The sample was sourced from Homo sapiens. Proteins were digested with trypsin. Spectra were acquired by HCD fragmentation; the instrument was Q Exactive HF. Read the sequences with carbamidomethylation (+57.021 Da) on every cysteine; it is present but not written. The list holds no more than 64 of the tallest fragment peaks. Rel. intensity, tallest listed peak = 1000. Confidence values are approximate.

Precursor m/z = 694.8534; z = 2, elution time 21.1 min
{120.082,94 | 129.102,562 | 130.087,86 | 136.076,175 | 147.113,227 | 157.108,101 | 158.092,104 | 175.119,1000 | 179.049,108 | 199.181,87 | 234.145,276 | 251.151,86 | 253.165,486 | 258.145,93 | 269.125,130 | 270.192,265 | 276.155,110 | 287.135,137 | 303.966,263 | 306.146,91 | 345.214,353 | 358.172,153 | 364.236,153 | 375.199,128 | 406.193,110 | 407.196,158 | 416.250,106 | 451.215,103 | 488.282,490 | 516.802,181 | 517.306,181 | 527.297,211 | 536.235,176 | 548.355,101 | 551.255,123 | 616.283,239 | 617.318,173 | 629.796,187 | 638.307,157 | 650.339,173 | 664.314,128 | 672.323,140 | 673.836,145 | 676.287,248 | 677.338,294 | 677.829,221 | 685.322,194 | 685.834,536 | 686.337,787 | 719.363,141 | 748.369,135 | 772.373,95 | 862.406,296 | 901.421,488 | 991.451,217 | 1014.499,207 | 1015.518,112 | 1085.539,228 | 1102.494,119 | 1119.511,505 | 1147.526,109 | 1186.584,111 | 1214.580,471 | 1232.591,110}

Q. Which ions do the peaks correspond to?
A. y1 at 175.119, y3 at 375.199, y4 at 488.282, y5 at 617.318, y6 at 748.369, y7 at 862.406, y8 at 991.451, y9 at 1119.511, y10²⁺ at 638.307, b2 at 270.192, b4 at 527.297, b6 at 772.373, b7 at 901.421, b7²⁺ at 451.215, b8 at 1014.499, b9 at 1085.539, b10 at 1214.580, y1-H2O at 157.108, y1-NH3 at 158.092, y2-NH3 at 287.135, y3-NH3 at 358.172, y9-NH3 at 1102.494, y9-H2O²⁺ at 551.255, y10-NH3²⁺ at 629.796, b2-NH3 at 253.165, a10 at 1186.584, precursor-H2O²⁺ at 685.834, precursor-NH3²⁺ at 686.337

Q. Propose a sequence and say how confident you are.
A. LRQENMELAER (0.99)